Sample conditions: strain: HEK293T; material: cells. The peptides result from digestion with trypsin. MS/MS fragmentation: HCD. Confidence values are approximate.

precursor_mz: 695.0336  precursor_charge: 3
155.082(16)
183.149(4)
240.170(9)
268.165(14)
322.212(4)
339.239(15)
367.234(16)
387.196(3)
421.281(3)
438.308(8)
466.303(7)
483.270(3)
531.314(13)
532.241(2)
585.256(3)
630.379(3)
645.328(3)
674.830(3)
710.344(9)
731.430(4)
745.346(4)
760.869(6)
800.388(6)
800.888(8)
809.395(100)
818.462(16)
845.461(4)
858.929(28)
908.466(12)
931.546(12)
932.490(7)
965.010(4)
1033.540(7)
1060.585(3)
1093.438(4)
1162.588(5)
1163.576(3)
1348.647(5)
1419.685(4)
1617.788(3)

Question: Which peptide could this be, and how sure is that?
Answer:
1) GPIVVPTAGEETSGNSGNLRK 99%

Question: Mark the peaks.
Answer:
b2 155.08
a3 240.17
b3 268.17
a4 339.24
b4 367.23
a5 438.31
b5 466.30
internal-PTAGEE 585.26
y13++ 674.83
y14++ 710.34
y15++ 760.87
y16-H2O++ 800.39
y16-NH3++ 800.89
y16++ 809.40
y8 845.46
y17++ 858.93
y18++ 908.47
y9 932.49
y19++ 965.01
y10 1033.54
y11 1162.59
y13 1348.65
y14 1419.69
y16 1617.79

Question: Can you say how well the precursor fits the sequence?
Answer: theoretical_mz=695.0308; error=+4.0 ppm.

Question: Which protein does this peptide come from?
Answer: Cytosolic carboxypeptidase 1 (AGTPBP1, Q9UPW5), residues 454 to 474.

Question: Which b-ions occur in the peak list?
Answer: b2, b3, b4 and b5.